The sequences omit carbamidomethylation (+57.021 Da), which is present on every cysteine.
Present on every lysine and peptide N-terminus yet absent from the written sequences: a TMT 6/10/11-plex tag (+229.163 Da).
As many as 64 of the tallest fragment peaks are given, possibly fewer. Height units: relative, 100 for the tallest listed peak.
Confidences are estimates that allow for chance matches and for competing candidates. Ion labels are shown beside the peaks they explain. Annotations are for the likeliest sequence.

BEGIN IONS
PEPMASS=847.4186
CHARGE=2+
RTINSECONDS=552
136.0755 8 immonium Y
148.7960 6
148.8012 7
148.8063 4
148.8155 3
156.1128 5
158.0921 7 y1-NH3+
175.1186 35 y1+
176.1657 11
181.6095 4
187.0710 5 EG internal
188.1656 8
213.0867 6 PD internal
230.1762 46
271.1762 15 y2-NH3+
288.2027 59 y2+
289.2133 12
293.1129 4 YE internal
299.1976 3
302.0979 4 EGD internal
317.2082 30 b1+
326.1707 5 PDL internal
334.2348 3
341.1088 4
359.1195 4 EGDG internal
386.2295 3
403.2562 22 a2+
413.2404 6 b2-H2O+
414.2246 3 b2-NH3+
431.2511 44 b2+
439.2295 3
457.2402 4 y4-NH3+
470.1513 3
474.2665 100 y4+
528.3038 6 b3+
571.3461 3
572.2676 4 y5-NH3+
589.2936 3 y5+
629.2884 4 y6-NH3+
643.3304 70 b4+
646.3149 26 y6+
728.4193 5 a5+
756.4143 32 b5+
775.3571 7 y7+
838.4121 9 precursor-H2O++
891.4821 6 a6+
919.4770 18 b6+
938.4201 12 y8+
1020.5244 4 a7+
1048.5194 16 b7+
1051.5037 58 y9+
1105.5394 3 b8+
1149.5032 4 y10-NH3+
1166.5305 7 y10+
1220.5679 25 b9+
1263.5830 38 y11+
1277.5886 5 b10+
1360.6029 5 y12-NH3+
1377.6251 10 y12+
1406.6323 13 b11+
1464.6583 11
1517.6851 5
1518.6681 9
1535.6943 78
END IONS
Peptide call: SNPDLYEGDGELR
P(correct): 0.99
Competing matches: none found
Modified residues: only the fixed ones; Formula: C69[13C]4H113N18[15N]O27; Monoisotopic mass: 1692.8158 Da; Intensity explained: 76%; Cleavages seen: 12 of 12; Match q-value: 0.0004; From protein: Chaperone protein HtpG (htpG, P0A6Z5); Observed mass: 1692.823 Da; Residues whose order the peaks leave open: none

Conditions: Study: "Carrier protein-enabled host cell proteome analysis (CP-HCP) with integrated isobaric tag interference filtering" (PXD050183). The sample was taken from Escherichia coli. The proteins had been digested by trypsin. Acquisition: HCD on Orbitrap Fusion.